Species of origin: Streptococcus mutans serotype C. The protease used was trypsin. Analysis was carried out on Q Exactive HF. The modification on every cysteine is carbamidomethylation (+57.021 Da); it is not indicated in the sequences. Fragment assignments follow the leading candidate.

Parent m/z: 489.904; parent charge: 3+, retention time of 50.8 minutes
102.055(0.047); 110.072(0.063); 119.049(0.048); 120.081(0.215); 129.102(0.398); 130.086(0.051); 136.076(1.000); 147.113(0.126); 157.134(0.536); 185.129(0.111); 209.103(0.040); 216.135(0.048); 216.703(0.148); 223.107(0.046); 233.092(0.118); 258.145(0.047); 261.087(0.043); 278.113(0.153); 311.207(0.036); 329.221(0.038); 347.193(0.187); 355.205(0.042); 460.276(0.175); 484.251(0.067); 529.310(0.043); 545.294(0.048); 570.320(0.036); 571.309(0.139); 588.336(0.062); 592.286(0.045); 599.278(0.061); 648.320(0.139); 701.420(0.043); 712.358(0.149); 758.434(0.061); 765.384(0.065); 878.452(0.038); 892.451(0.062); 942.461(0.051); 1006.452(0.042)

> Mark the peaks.
immonium E at 102.055; immonium H at 110.072; immonium F at 120.081; y1-H2O at 129.102; y1-NH3 at 130.086; immonium Y at 136.076; y1 at 147.113; a2 at 157.134; b2 at 185.129; int HA at 209.103; int YN at 278.113; y3 at 355.205; y4 at 484.251; b5-NH3 at 592.286; y5 at 599.278; y6 at 712.358; y8-CH4SO at 942.461; y8 at 1006.452

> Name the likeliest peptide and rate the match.
AIYNFM[+15.9949]LDEHAK
Confidence: 99%
Further peaks fit a co-eluting peptide: SKLSEYGLQLAEK/3 at m/z 489.27, with b2 at 216.135; b3 at 329.221; y3 at 347.193; y4 at 460.276; b5 at 545.294; y5 at 588.336; y6 at 701.420